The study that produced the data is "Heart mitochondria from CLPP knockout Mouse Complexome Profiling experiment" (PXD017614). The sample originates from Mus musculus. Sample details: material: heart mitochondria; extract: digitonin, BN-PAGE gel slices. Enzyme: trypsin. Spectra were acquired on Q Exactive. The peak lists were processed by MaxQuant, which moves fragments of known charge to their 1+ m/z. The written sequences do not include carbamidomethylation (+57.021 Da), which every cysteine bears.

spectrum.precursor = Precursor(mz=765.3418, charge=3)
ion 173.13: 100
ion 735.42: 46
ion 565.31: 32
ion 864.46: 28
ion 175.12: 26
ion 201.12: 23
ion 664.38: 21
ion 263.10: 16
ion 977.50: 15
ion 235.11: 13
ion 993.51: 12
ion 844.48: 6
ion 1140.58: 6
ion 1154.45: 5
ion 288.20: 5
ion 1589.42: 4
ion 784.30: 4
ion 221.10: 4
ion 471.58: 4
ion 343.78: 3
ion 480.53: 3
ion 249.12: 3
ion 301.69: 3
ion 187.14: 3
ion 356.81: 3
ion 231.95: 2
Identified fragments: 173.13 a2, 175.12 y1, 201.12 b2, 288.20 y2, 565.31 y4, 664.38 y5, 735.42 y6, 864.46 y7, 993.51 y8, 1140.58 y9, 1154.45 b9
Potential peptides:
1) SIETM[Oxidation]HM[Oxidation]EYFEEAVNYLR: 0.99
Elemental formula: C100H148N24O34S2
Bond coverage: 9 of 17
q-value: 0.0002
From protein: Acyl-coenzyme A thioesterase 2, mitochondrial (Acot2, Q9QYR9)
Taxon: Mus musculus
Order taken from the database: S1-I2, E3-Y9, N15-Y16